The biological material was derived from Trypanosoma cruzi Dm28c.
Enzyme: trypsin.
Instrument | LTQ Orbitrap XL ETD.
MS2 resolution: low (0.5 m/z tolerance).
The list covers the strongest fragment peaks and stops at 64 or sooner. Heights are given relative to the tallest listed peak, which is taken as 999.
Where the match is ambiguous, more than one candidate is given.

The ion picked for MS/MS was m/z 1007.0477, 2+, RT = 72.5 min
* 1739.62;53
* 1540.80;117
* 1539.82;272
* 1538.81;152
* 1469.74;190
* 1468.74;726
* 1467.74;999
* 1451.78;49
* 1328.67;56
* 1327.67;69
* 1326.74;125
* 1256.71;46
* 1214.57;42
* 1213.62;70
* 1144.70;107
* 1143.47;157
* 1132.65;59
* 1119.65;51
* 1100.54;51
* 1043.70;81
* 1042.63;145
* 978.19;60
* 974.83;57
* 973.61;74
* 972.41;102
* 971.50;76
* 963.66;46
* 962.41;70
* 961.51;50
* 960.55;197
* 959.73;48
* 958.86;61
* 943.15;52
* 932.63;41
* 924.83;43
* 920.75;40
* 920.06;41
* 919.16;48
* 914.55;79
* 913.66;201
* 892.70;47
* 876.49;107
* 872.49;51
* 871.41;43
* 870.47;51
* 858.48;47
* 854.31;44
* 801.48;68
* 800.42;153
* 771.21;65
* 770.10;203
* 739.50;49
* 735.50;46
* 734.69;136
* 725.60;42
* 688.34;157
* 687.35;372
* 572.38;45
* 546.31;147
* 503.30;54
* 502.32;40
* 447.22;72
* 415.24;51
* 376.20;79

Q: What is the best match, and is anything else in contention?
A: MMLVAPNLTELIGQNIGAK, 0.99

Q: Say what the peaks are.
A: 376.20 [b3]; 447.22 [a4]; 502.32 [y5]; 546.31 [b5]; 572.38 [y11 2+]; 687.35 [y7]; 688.34 [y7 13C]; 734.69 [y14 2+]; 739.50 [b7-H2O]; 770.10 [y15 2+]; 800.42 [y8]; 801.48 [y8 13C]; 870.47 [b8]; 876.49 [y17 2+]; 913.66 [y9]; 914.55 [y9 13C]; 971.50 [b9]; 1042.63 [y10]; 1043.70 [y10 13C]; 1100.54 [b10]; 1143.47 [y11]; 1213.62 [b11]; 1214.57 [b11 13C]; 1256.71 [y12]; 1326.74 [b12]; 1327.67 [b12 13C]; 1467.74 [y14]; 1468.74 [y14 13C]; 1538.81 [y15]